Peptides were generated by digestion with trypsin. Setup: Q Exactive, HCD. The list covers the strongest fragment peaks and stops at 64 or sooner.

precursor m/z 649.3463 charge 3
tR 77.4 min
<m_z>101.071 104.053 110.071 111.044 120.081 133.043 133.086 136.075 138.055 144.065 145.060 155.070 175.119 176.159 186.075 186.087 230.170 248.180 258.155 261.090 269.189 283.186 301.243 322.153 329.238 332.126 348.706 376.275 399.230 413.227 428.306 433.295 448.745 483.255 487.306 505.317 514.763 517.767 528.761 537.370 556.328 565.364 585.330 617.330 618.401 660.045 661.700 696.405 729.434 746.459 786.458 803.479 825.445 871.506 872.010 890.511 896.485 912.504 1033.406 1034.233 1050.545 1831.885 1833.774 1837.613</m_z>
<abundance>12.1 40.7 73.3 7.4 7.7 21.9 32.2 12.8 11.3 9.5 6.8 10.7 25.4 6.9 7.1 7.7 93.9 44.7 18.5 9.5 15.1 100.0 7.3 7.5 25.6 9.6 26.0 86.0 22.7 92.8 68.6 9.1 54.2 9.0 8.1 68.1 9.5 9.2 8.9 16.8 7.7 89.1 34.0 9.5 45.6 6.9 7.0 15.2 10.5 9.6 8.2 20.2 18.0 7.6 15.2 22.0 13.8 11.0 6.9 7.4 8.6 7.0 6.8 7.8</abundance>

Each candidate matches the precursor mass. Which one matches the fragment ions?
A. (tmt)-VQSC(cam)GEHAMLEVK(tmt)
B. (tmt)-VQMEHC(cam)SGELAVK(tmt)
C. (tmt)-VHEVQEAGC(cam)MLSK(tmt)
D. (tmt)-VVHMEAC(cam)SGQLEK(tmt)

(tmt)-VVHMEAC(cam)SGQLEK(tmt), labeled D.

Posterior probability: 0.99
Assignments: 376.275 = y1, 505.317 = y2, 618.401 = y3, 746.459 = y4, 803.479 = y5, 890.511 = y6, 1050.545 = y7, 329.238 = b1, 428.306 = b2, 565.364 = b3, 283.186 = b3^2+, 696.405 = b4, 348.706 = b4^2+, 825.445 = b5, 413.227 = b5^2+, 896.485 = b6, 448.745 = b6^2+, 528.761 = b7^2+, 487.306 = y2-H2O, 729.434 = y4-NH3, 786.458 = y5-NH3, 301.243 = a1, 537.370 = a3, 145.060 = int SG, 186.087 = int GQ, 261.090 = int ME, 332.126 = int MEA, 101.071 = immonium Q, 104.053 = immonium M, 110.071 = immonium H, 133.043 = immonium C(cam), 230.170 = whole tag